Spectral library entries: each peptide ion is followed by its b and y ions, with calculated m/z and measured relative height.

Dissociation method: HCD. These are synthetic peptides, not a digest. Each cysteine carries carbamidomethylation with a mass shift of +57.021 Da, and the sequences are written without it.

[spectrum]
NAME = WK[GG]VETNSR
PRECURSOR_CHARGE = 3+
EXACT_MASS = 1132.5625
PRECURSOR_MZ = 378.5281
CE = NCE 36
175.1190  850 y1+
262.1510  1000 y2+
376.1939  740 y3+
429.2245  70 b2+
477.2416  800 y4+
528.2929  120 b3+
606.2842  620 y5+
705.3526  440 y6+

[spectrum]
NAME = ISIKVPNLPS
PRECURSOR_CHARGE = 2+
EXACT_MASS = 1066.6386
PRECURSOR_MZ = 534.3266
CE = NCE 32
201.1234  60 b2+
203.1026  1000 y2+
316.1867  40 y3+
376.7369  20 b7++
434.2686  20 y8++
442.3024  50 b4+
527.2824  70 y5+
541.3708  210 b5+
626.3508  20 y6+
638.4236  10 b6+
752.4665  170 b7+
754.4457  30 y7+
865.5505  200 b8+
867.5298  30 y8+
954.5618  40 y9+

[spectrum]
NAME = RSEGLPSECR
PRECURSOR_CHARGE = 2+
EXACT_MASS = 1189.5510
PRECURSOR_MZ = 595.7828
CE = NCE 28
175.1190  180 y1+
244.1404  20 b2+
335.1496  1000 y2+
373.1830  220 b3+
430.2045  20 b4+
543.2885  320 b5+
648.2770  140 y5+
727.3734  50 b7+
818.3825  230 y7+
856.4159  800 b8+
947.4251  50 y8+
1016.4466  90 b9+
1034.4572  200 y9+

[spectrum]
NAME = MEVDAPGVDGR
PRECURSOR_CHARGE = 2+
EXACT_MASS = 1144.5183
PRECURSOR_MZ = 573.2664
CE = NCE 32
175.1190  50 y1+
232.1404  290 y2+
261.0904  800 b2+
300.6586  100 y6++
336.1772  40 y7++
347.1674  60 y3+
360.1588  70 b3+
446.2358  20 y4+
475.1857  70 b4+
503.2572  80 y5+
546.2228  40 b5+
600.3100  1000 y6+
671.3471  490 y7+
786.3741  540 y8+
885.4424  510 y9+
1014.4850  100 y10+

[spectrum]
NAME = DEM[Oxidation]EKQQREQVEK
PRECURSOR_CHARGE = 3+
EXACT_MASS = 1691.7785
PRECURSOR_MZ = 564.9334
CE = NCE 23
147.1128  423 y1+
245.0768  212 b2+
276.1554  135 y2+
392.1122  58 b3+
521.1548  96 b4+
522.7753  173 y8++
586.8228  462 y9++
595.7590  115 b9++
651.3441  231 y10++
709.3224  135 b11++
724.8618  385 y11++
773.8438  1000 b12++

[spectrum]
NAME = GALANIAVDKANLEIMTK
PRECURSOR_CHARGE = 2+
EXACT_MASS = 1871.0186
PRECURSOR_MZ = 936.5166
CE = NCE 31
147.1128  556 y1+
242.1499  852 b3+
248.1605  1000 y2+
313.1870  296 b4+
379.2010  704 y3+
427.2299  407 b5+
492.2850  333 y4+
524.2970  111 y9++
540.3140  407 b6+
581.8105  111 y10++
611.3511  259 b7+
621.3276  222 y5+
666.8632  148 y12++
690.8777  74 b14++
710.4196  148 b8+
723.4053  74 y13++
734.4117  111 y6+
780.4267  222 y14++
815.9453  333 y15++
825.4465  111 b9+
848.4546  259 y7+
863.4638  74 b17++
872.4873  111 y16++
919.4918  481 y8+
1024.5786  74 b11+
1047.5867  296 y9+
1138.6215  74 b12+
1162.6136  481 y10+
1251.7056  74 b13+
1261.6820  519 y11+
1332.7191  926 y12+
1380.7482  148 b14+
1445.8032  185 y13+
1559.8462  148 y14+

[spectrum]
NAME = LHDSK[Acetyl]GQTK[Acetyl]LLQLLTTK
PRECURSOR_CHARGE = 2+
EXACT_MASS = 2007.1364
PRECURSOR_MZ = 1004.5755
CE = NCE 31
147.1128  170 y1+
248.1605  240 y2+
251.1503  1000 b2+
349.2082  540 y3+
366.1772  460 b3+
453.2092  70 b4+
462.2922  390 y4+
540.2776  90 b9++
575.3763  280 y5+
596.8196  220 b10++
623.3148  280 b5+
653.3617  70 b11++
680.3362  100 b6+
703.4349  280 y6+
717.3910  250 b12++
773.9330  250 b13++
808.3948  210 b7+
816.5189  220 y7+
909.4424  80 b8+
929.6030  210 y8+
948.0334  440 y16++
1079.5480  350 b9+
1099.7085  140 y9+
1192.6321  380 b10+
1200.7562  190 y10+
1305.7162  320 b11+
1385.8362  590 y12+
1433.7747  170 b12+
1546.8588  180 b13+
1555.9418  90 y13+
1642.9738  200 y14+
1659.9429  80 b14+
1758.0007  390 y15+

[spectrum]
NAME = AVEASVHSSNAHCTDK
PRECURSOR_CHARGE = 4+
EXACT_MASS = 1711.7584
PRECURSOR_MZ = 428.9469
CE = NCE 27
147.1128  212 y1+
171.1128  485 b2+
262.1397  61 y2+
330.6421  151 y5++
363.1874  61 y3+
366.1607  91 y6++
386.1649  242 y10+++
419.1877  91 y11+++
423.1822  30 y7++
448.1983  273 y12+++
466.6982  61 y8++
471.8774  515 y13+++
510.2142  455 y9++
514.8915  394 y14+++
523.2181  303 y4+
547.9144  91 y15+++
578.7437  1000 y10++
628.2778  121 y11++
660.2770  182 y5+
671.7939  455 y12++
707.3124  424 y13++
731.3141  61 y6+
771.8337  151 y14++
845.3571  61 y7+
932.3890  91 y8+
1019.4211  151 y9+

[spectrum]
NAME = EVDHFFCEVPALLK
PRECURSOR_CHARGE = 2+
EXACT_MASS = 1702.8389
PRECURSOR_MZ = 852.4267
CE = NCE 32
147.1128  420 y1+
229.1183  50 b2+
260.1969  500 y2+
373.2809  180 y3+
444.3181  80 y4+
468.1895  40 b7++
481.2041  360 b4+
532.7108  160 b8++
541.3708  1000 y5+
582.2449  190 b9++
628.2725  410 b5+
630.7713  50 b10++
640.4392  130 y6+
666.2899  20 b11++
680.8577  210 y11++
738.3712  130 y12++
769.4818  60 y7+
775.3409  220 b6+
787.9054  40 y13++
929.5125  230 y8+
935.3716  240 b7+
1064.4142  580 b8+
1076.5809  450 y9+
1163.4827  860 b9+
1223.6493  310 y10+
1260.5354  10 b10+
1331.5725  250 b11+
1360.7083  10 y11+
1444.6566  140 b12+
1475.7351  40 y12+
1557.7406  30 b13+

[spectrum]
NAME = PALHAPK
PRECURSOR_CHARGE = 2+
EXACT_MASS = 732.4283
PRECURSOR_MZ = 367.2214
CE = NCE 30
147.1128  450 y1+
169.0972  430 b2+
244.1656  1000 y2+
282.1812  130 b3+
315.2027  300 y3+
419.2401  350 b4+
452.2616  120 y4+
490.2773  310 b5+
565.3456  370 y5+
636.3828  600 y6+

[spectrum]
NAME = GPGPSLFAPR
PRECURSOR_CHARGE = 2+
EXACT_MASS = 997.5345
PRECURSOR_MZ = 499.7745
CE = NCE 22
155.0815  270 b2+
175.1190  40 y1+
212.1030  190 b3+
272.1717  190 y2+
309.1557  30 b4+
343.2088  210 y3+
394.2267  650 y7++
396.1878  130 b5+
422.7374  470 y8++
471.2638  1000 y9++
490.2773  800 y4+
509.2718  180 b6+
603.3613  370 y5+
656.3402  80 b7+
690.3933  130 y6+
727.3774  80 b8+
787.4461  250 y7+
844.4676  630 y8+